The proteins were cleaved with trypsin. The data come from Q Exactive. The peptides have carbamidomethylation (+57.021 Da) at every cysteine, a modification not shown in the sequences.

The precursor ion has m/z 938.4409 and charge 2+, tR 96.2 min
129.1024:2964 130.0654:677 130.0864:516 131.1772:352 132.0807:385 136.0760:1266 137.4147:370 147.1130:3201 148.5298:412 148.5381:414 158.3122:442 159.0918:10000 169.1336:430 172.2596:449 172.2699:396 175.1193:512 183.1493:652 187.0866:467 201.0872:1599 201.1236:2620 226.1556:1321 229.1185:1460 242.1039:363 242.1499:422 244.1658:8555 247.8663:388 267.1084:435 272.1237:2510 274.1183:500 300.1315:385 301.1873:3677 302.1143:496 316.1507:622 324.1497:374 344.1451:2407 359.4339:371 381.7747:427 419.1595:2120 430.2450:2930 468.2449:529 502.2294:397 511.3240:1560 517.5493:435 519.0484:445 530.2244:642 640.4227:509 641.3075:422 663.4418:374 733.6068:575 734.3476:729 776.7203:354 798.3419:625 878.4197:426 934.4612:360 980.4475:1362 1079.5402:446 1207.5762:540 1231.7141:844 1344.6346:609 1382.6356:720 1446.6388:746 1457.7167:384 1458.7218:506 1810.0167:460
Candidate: (+42.01)-SAAM(+15.99)LHESIWFDWPK - high
Share of listed intensity explained: 65%; Cleavages seen: 10 of 14; Neutral mass: 1874.867 Da; Residues whose order the peaks leave open: S1-A2, S8-I9, W10-D12
Peak labels:
129.1024:2964(y1-H2O) 130.0654:677(unknown) 130.0864:516(y1-NH3) 131.1772:352(unknown) 132.0807:385(unknown) 136.0760:1266(unknown) 137.4147:370(unknown) 147.1130:3201(y1) 148.5298:412(unknown) 148.5381:414(unknown) 158.3122:442(unknown) 159.0918:10000(immonium W) 169.1336:430(unknown) 172.2596:449(unknown) 172.2699:396(unknown) 175.1193:512(unknown) 183.1493:652(unknown) 187.0866:467(unknown) 201.0872:1599(b2) 201.1236:2620(internal SI) 226.1556:1321(y2-H2O) 229.1185:1460(unknown) 242.1039:363(unknown) 242.1499:422(unknown) 244.1658:8555(y2) 247.8663:388(unknown) 267.1084:435(internal HE) 272.1237:2510(b3) 274.1183:500(internal DW-CO) 300.1315:385(unknown) 301.1873:3677(unknown) 302.1143:496(internal DW) 316.1507:622(unknown) 324.1497:374(unknown) 344.1451:2407(unknown) 359.4339:371(unknown) 381.7747:427(unknown) 419.1595:2120(b4) 430.2450:2930(y3) 468.2449:529(b5-CH4SO) 502.2294:397(unknown) 511.3240:1560(unknown) 517.5493:435(unknown) 519.0484:445(unknown) 530.2244:642(unknown) 640.4227:509(unknown) 641.3075:422(unknown) 663.4418:374(unknown) 733.6068:575(unknown) 734.3476:729(b7-CH4SO) 776.7203:354(unknown) 798.3419:625(b7) 878.4197:426(y6) 934.4612:360(b9-CH4SO) 980.4475:1362(b9-H2O) 1079.5402:446(unknown) 1207.5762:540(y9) 1231.7141:844(unknown) 1344.6346:609(y10) 1382.6356:720(b12-CH4SO) 1446.6388:746(b12) 1457.7167:384(y11) 1458.7218:506(y11 M+1) 1810.0167:460(unknown)
Looks chimeric with: DIDWLSDIYLKPLPGK (2+, m/z 937.01): 229.1185: b2, 301.1873: y3, 344.1451: b3, 511.3240: y5, 530.2244: b4